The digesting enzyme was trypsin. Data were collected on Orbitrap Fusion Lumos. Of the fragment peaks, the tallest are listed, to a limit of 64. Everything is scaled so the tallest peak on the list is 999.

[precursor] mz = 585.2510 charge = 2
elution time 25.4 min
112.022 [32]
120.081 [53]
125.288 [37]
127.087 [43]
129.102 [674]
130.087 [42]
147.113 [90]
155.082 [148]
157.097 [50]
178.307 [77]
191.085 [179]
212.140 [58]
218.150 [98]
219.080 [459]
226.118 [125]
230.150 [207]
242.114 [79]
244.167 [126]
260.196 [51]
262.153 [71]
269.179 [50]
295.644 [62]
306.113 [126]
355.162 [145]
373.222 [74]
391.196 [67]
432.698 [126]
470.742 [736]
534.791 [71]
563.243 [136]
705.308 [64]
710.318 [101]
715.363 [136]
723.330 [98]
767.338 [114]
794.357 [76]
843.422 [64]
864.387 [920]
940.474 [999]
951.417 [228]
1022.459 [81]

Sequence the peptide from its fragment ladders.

With a charge of 2+, the precursor at m/z 585.2510 amounts to 1168.487 Da as a neutral molecule.

y series, C-terminal end first, starting from the mass of water plus a proton (19.018):
y2 262.153: +243.135 = tentatively D + K, or R + S, order unknown
y3 391.196: +129.043 = E
y5 563.243: +172.047 = tentatively D + G, order unknown
y6 710.318: +147.075 = F
y7 767.338: +57.020 = G
y8 864.387: +97.049 = P
y9 951.417: +87.030 = S
y10 1022.459: +71.042 = A
The whole peptide (MH+) lies 147.04 above the last y ion, matching M(+15.99)

b series read N-terminus first; origin at a proton (1.007):
b2 219.080: +218.073 = tentatively A + M(+15.99), or M + S, order unknown
b3 306.113: +87.033 = S

Putting the steps together: M(ox)ASPGF[172.047]E[243.135]. This is not a full sequence.

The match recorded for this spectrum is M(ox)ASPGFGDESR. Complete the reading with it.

172.047: GD, 172.048 by calculation
243.135: SR, 243.133 by calculation
Total: 1168.482 Da calculated, 1168.487 Da from the precursor.

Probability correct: 0.99
Marked peaks:
864.387 → y8
219.080 → b2
951.417 → y9
191.085 → a2
155.082 → b2-CH4SO
563.243 → y5
306.113 → b3
432.698 → y8²⁺
767.338 → y7
710.318 → y6
1022.459 → y10
242.114 → b3-CH4SO
262.153 → y2
391.196 → y3
120.081 → immonium F